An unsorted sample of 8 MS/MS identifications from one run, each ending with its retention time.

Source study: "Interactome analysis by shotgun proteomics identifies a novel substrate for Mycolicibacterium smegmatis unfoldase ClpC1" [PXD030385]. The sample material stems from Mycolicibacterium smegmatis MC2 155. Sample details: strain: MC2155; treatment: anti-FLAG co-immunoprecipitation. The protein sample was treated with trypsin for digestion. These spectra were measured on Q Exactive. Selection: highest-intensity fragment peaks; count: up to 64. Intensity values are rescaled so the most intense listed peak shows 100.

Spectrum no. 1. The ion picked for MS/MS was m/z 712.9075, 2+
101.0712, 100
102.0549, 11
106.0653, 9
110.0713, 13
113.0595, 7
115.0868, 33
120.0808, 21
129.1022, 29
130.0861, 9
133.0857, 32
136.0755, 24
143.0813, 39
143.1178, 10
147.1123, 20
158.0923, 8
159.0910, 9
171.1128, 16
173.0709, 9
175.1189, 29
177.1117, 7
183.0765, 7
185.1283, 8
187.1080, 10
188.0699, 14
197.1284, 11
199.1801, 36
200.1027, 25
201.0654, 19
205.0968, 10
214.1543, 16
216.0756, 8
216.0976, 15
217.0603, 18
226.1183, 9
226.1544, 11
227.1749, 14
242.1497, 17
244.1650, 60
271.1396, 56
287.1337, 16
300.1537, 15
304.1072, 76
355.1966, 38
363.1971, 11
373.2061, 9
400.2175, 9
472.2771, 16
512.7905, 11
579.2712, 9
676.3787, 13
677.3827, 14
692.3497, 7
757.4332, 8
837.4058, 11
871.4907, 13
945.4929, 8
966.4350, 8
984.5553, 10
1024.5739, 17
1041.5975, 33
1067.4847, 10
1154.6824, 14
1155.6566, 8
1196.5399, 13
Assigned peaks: 147.1123 (y1 +K); 244.1650 (y2 +P); 373.2061 (y3 +E); 472.2771 (y4 +V); 757.4332 (y7 +TAI); 871.4907 (y8 +N); 984.5553 (y9 +L); 1041.5975 (y10 +G); 1154.6824 (y11 +L); 677.3827 (y13^2+ +AQ); 143.0813 (b2 +AA); 271.1396 (b3 +Q); 129.1022 (y1-H2O); 130.0861 (y1-NH3); 226.1544 (y2-H2O); 355.1966 (y3-H2O); 1024.5739 (y10-NH3); 512.7905 (y10-NH3^2+); 115.0868 (a2); 287.1337 (internal-NTA); 400.2175 (internal-LNTA); 101.0712 (imm(Q)); 102.0549 (imm(E))
Matches:
1. AAQLGLNTAIVEPK	99%
tR = 78.1 min

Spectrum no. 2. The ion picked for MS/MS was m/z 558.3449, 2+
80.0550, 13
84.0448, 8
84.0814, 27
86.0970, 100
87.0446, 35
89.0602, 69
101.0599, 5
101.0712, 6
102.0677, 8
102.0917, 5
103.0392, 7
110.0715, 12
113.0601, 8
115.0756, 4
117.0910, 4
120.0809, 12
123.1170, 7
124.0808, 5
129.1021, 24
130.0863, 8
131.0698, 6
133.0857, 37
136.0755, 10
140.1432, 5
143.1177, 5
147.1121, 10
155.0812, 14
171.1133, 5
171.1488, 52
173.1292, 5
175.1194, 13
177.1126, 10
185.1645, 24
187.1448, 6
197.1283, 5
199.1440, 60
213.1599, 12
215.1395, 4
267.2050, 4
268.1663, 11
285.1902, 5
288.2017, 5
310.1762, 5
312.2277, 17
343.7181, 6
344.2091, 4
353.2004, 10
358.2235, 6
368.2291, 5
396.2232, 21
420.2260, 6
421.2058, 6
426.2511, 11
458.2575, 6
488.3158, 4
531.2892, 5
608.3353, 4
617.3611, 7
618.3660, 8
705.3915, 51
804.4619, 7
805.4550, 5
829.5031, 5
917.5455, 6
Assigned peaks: 147.1121 (y1 +K); 310.1762 (y2 +Y); 608.3353 (y5 +GLQ); 705.3915 (y6 +P); 353.2004 (y6^2+); 804.4619 (y7 +V); 917.5455 (y8 +I); 199.1440 (b2 +VV); 312.2277 (b3 +I); 129.1021 (y1-H2O); 130.0863 (y1-NH3); 420.2260 (y3-H2O); 421.2058 (y3-NH3); 171.1488 (a2); 268.1663 (internal-PGL); 396.2232 (internal-PGLQ); 84.0448 (imm(Q-NH3)); 84.0814 (imm(K-NH3)); 86.0970 (imm(L/I)); 101.0712 (imm(Q)); 136.0755 (imm(Y))
Matches:
1. VVIVPGLQYK	99%
tR = 81.3 min

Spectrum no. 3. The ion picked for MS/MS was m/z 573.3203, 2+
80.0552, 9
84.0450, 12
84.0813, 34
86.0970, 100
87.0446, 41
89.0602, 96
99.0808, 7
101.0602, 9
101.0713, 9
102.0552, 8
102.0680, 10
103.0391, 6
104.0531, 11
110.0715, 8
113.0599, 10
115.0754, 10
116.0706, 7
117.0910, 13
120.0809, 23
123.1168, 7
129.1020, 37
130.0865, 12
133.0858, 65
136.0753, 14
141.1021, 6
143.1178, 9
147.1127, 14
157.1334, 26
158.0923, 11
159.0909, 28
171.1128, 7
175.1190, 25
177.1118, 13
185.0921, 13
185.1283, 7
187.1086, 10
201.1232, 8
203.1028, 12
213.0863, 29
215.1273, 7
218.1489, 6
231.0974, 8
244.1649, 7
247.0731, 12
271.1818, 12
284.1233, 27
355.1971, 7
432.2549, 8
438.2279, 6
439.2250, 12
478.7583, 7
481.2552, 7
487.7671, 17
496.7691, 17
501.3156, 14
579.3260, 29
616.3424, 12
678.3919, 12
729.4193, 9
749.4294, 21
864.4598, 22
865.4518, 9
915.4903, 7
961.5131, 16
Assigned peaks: 175.1190 (y1 +R); 432.2549 (y4 +VSA); 579.3260 (y5 +F); 678.3919 (y6 +V); 749.4294 (y7 +A); 864.4598 (y8 +D); 961.5131 (y9 +P); 481.2552 (y9^2+); 185.1283 (b2 +AL); 158.0923 (y1-NH3); 157.1334 (a2); 284.1233 (internal-PDA); 86.0970 (imm(L/I)); 120.0809 (imm(F))
Matches:
1. ALPDAVFVSAR	99%
tR = 80.9 min

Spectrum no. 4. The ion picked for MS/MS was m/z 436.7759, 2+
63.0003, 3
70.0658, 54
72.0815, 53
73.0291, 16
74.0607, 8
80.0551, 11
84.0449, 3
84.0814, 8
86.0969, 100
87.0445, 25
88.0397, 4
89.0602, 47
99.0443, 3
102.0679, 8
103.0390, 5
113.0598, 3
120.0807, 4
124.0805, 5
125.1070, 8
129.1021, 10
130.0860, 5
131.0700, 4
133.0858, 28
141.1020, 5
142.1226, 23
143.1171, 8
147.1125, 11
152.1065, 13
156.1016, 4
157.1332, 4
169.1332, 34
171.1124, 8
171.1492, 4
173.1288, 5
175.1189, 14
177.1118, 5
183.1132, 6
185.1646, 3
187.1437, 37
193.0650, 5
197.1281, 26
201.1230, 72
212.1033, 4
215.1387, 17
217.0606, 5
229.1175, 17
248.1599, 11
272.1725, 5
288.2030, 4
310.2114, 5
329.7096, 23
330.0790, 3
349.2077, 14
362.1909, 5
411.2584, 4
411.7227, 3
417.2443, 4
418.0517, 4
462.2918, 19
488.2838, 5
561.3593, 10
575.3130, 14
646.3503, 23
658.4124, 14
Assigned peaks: 147.1125 (y1 +K); 248.1599 (y2 +T); 349.2077 (y3 +T); 462.2918 (y4 +L); 561.3593 (y5 +V); 658.4124 (y6 +P); 329.7096 (y6^2+); 215.1387 (b2 +LT); 411.2584 (b4 +PV); 129.1021 (y1-H2O); 130.0860 (y1-NH3); 197.1281 (b2-H2O); 187.1437 (a2); 310.2114 (internal-PVL); 70.0658 (imm(P)); 72.0815 (imm(V)); 74.0607 (imm(T)); 84.0814 (imm(K-NH3)); 86.0969 (imm(L/I))
Matches:
1. LTPVLTTK	99%
tR = 74.6 min

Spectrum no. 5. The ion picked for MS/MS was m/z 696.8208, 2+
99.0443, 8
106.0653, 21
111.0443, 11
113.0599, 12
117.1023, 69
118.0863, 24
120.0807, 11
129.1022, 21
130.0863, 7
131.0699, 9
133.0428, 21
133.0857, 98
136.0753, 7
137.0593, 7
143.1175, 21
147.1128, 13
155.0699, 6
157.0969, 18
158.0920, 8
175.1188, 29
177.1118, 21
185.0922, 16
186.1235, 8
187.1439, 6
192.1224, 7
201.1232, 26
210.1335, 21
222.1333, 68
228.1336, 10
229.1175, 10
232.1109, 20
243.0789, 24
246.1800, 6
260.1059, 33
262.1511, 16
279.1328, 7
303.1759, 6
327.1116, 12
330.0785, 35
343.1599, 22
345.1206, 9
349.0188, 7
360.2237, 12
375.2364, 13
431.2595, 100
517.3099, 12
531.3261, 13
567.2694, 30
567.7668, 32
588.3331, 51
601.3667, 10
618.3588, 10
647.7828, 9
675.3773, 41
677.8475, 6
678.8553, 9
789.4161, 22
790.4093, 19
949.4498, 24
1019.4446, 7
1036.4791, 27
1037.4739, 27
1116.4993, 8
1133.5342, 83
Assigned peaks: 175.1188 (y1 +R); 262.1511 (y2 +S); 375.2364 (y3 +I); 531.3261 (y5 +GV); 618.3588 (y6 +S); 675.3773 (y7 +G); 789.4161 (y8 +N); 949.4498 (y9 +C[+57.0215]); 1036.4791 (y10 +S); 1133.5342 (y11 +P); 567.2694 (y11^2+); 260.1059 (b2 +VC[+57.0215]); 158.0920 (y1-NH3); 1019.4446 (y10-NH3); 1116.4993 (y11-NH3); 232.1109 (a2); 327.1116 (internal-C[+57.0215]PS-H2O); 345.1206 (internal-C[+57.0215]PS); 133.0428 (imm(C(cam))); 567.7668 (y11^2+ iso1); 1037.4739 (y10 iso1)
Matches:
1. VC[+57.0215]PSC[+57.0215]NGSGVISR	99%
tR = 71.3 min

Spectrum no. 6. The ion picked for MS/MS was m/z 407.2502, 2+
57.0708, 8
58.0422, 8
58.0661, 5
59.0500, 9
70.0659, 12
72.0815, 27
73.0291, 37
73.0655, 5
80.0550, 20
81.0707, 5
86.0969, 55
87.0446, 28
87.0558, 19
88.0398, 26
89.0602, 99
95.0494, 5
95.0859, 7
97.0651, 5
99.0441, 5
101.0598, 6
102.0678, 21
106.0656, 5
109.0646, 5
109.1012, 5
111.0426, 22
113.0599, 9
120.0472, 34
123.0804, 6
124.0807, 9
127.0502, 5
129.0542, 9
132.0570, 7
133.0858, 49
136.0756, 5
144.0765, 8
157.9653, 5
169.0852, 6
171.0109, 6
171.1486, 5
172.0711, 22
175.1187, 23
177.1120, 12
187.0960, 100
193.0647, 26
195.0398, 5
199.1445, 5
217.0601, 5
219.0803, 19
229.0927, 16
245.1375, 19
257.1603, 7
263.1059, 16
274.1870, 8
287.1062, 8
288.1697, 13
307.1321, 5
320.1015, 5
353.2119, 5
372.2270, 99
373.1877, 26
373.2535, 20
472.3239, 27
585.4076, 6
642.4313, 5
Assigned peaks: 175.1187 (y1 +R); 274.1870 (y2 +V); 373.2535 (y3 +V); 472.3239 (y4 +V); 585.4076 (y5 +L); 642.4313 (y6 +G); 172.0711 (b2 +NG); 229.0927 (b3 +G); 257.1603 (y2-NH3); 87.0558 (a1); 144.0765 (a2); 72.0815 (imm(V)); 86.0969 (imm(L/I))
Matches:
1. NGGLVVVR	99%
tR = 76.3 min

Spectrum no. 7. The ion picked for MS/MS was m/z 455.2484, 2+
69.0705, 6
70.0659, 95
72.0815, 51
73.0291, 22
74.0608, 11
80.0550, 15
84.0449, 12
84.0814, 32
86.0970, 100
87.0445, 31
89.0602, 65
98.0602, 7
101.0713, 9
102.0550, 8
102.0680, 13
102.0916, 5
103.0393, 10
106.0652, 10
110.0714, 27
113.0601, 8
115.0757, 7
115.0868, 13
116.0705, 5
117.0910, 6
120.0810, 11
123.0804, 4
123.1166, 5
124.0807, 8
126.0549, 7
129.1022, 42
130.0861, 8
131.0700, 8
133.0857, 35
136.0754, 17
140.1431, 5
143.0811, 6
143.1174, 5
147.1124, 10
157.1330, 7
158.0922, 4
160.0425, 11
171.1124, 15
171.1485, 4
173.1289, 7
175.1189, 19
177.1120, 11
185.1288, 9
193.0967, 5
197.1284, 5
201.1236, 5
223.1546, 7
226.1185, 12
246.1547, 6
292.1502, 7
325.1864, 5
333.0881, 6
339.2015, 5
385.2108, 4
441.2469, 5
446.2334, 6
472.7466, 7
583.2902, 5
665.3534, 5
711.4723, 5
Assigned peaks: 175.1189 (y1 +R); 246.1547 (y2 +A); 446.2334 (y4 +AE); 583.2902 (y5 +H); 292.1502 (y5^2+); 185.1288 (b2 +LA); 158.0922 (y1-NH3); 157.1330 (a2); 84.0449 (imm(E-H2O)); 86.0970 (imm(L/I)); 102.0550 (imm(E)); 110.0714 (imm(H))
Matches:
1. LAAAHAEAR	98%
tR = 79.9 min

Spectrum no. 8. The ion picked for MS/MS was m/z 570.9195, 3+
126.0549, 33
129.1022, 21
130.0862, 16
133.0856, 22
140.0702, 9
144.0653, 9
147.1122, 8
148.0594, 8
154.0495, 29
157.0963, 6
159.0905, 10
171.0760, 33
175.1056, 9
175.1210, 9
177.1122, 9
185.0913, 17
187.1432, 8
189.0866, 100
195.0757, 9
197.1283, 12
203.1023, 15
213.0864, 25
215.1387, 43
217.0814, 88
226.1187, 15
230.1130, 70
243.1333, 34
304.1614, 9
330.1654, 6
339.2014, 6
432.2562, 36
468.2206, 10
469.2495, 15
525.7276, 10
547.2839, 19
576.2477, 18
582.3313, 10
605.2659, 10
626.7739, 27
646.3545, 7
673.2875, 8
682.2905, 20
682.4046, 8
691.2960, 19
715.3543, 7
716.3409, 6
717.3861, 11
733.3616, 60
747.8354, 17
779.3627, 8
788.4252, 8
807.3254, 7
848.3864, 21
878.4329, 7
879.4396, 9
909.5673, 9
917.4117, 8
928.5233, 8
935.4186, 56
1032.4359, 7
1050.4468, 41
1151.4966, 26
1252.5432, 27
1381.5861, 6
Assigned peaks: 147.1122 (y1 +K); 432.2562 (y3 +RE); 547.2839 (y4 +D); 733.3616 (y5 +W); 848.3864 (y6 +D); 935.4186 (y7 +S); 1050.4468 (y8 +D); 525.7276 (y8^2+); 1151.4966 (y9 +T); 576.2477 (y9^2+); 1252.5432 (y10 +T); 626.7739 (y10^2+); 1381.5861 (y11 +E); 691.2960 (y11^2+); 747.8354 (y12^2+ +I); 217.0814 (b2 +SE); 330.1654 (b3 +I); 129.1022 (y1-H2O); 130.0862 (y1-NH3); 715.3543 (y5-H2O); 716.3409 (y5-NH3); 917.4117 (y7-H2O); 1032.4359 (y8-H2O); 682.2905 (y11-H2O^2+); 189.0866 (a2); 175.1056 (internal-TT-CO); 185.0913 (internal-TT-H2O); 203.1023 (internal-TT); 215.1387 (internal-EI-CO); 243.1333 (internal-EI); 159.0905 (imm(W))
Matches:
1. SEIETTDSDWDREK	99%
tR = 79.8 min